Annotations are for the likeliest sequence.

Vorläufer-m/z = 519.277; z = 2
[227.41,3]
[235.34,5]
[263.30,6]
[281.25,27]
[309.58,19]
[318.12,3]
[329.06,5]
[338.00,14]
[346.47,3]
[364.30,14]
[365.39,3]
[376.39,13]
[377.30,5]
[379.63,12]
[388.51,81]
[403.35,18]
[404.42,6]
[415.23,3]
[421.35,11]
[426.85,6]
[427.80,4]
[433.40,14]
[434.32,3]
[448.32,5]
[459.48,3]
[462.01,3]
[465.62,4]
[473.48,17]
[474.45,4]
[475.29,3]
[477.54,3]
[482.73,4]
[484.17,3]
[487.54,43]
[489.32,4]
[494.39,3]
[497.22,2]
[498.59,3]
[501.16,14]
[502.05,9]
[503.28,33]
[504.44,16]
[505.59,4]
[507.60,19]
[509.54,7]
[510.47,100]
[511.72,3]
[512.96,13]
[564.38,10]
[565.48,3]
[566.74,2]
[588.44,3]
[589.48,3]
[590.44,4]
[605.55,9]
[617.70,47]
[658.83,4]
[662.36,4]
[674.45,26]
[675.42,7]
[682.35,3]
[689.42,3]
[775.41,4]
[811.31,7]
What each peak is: y1+ +K[+229.1629] = 376.39, y2+ +G = 433.40, y4+ +PS = 617.70, y4++ = 309.58, y5+ +G = 674.45, y5++ = 338.00, y6++ +T = 388.51, b2+ +DF = 263.30, b3+ +T = 364.30, b4+ +G = 421.35, b7+ +PSG = 662.36, b4-H2O+ = 403.35, a2+ = 235.34, precursor-H2O++ = 510.47, b3+ M+1 = 365.39, b4-H2O+ M+1 = 404.42, y2+ M+1 = 434.32, y5+ M+1 = 675.42
Candidate peptides:
- DFTGPSGK[+229.1629] - firm, 98%
Modified residues: a TMT 6/10/11-plex tag on K8; Intensity explained: 53%; Bonds covered: 5 of 7; Residues the ladder does not order: D1-F2, P5-S6

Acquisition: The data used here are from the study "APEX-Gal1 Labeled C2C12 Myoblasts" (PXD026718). The origin of the sample is Mus musculus. Experimental condition: strain: C2C12; material: myoblast cells; treatment: APEX-galectin-1 proximity labeling; extract: streptavidin enrichment of biotinylated proteins. Enzymatic digestion was performed using trypsin. Measured on Orbitrap Fusion (CID). The fragment scans are low resolution (about ±0.5 m/z).